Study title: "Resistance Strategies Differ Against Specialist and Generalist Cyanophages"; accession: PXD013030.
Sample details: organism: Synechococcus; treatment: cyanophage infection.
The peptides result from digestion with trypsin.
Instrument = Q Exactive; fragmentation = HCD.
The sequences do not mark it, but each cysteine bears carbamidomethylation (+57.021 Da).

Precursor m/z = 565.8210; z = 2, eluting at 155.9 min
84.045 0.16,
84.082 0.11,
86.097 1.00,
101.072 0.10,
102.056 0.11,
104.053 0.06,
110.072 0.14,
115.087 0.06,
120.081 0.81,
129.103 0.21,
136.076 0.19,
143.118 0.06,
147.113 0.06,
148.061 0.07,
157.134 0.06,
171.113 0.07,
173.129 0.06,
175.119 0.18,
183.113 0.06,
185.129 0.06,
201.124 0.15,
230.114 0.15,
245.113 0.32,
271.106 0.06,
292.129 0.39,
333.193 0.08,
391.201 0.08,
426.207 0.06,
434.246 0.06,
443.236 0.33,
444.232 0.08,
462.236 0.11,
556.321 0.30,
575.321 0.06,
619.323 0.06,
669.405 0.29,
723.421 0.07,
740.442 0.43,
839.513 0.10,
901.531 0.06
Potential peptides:
* SGFVALIGRPN | high, 99%
Theoretical neutral mass: 1129.6244 Da | Explained intensity: 65% | Cleavages seen: 6 of 10 | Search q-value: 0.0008 | Precursor neutral mass: 1129.627 Da
Interpreted peaks: 86.097 (L/I immonium); 120.081 (F immonium); 143.118 (int. VA-CO); 157.134 (int. AL-CO); 171.113 (int. VA); 185.129 (int. AL); 230.114 (y2); 292.129 (b3); 391.201 (b4); 426.207 (y4-NH3); 443.236 (y4); 462.236 (b5); 556.321 (y5); 575.321 (b6); 669.405 (y6); 723.421 (y7-NH3); 740.442 (y7); 839.513 (y8); 901.531 (b9)